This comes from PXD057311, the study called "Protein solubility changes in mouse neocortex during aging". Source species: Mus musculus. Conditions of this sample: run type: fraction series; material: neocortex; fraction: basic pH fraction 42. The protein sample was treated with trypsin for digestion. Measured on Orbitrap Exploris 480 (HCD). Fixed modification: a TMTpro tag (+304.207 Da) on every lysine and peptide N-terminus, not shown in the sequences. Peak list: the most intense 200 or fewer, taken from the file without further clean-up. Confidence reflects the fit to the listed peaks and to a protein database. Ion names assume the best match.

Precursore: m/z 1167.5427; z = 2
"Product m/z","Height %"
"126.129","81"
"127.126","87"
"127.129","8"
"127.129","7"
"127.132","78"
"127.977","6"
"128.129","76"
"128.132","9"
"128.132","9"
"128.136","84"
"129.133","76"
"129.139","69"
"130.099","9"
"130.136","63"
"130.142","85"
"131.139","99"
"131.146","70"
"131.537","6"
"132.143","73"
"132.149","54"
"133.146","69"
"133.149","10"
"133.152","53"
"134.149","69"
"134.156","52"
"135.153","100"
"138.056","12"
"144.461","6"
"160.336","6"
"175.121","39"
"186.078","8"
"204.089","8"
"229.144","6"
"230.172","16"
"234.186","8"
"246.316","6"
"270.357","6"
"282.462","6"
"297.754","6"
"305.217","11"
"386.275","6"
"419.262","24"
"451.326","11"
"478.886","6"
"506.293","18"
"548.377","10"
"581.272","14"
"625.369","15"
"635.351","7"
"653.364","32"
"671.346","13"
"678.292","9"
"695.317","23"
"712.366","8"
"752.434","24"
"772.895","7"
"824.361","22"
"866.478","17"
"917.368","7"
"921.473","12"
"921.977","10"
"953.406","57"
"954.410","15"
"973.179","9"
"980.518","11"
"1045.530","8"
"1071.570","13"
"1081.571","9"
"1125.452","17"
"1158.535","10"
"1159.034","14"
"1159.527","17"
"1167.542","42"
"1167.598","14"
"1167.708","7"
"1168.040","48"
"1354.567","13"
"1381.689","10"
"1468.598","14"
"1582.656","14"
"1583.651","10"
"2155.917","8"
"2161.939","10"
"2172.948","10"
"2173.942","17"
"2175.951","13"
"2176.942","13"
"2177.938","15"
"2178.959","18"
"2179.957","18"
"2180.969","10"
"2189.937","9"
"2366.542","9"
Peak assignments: 126.129 -> reporter, 127.126 -> reporter, 127.129 -> reporter, 127.129 -> reporter, 127.132 -> reporter, 128.129 -> reporter, 128.132 -> reporter, 128.132 -> reporter, 128.136 -> reporter, 129.133 -> reporter, 129.139 -> reporter, 130.136 -> reporter, 130.142 -> reporter, 131.139 -> reporter, 131.146 -> reporter, 132.143 -> reporter, 132.149 -> reporter, 133.146 -> reporter, 133.149 -> reporter, 133.152 -> reporter, 134.149 -> reporter, 134.156 -> reporter, 135.153 -> reporter, 175.121 -> y1, 305.217 -> cleaved tag, 419.262 -> b1, 506.293 -> b2, 581.272 -> y5, 625.369 -> a3, 635.351 -> b3-H2O, 653.364 -> b3, 678.292 -> y6-NH3, 695.317 -> y6, 752.434 -> b4, 824.361 -> y7, 866.478 -> b5, 953.406 -> y8, 954.410 -> y8 M+1, 980.518 -> b6, 1081.571 -> b7, 1125.452 -> y10, 1158.535 -> precursor-H2O^2, 1159.034 -> precursor-H2O^2 M+1, 1159.527 -> precursor-H2O^2 M+2, 1167.542 -> precursor^2, 1168.040 -> precursor^2 M+1, 1354.567 -> y12, 1381.689 -> b10, 1468.598 -> y13, 1582.656 -> y14, 1583.651 -> y14 M+1
Interpretation: NSFVNNTQGDEENGFSDR (near certain)
Modified residues: only the fixed ones; Calculated monoisotopic mass: 2333.0481 Da; Explained intensity: 83%; Bonds covered: 13 of 17; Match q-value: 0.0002; Source protein: Rho GTPase-activating protein 5 (Arhgap5, P97393); Position in protein: 1124-1141; Measured neutral mass: 2333.071 Da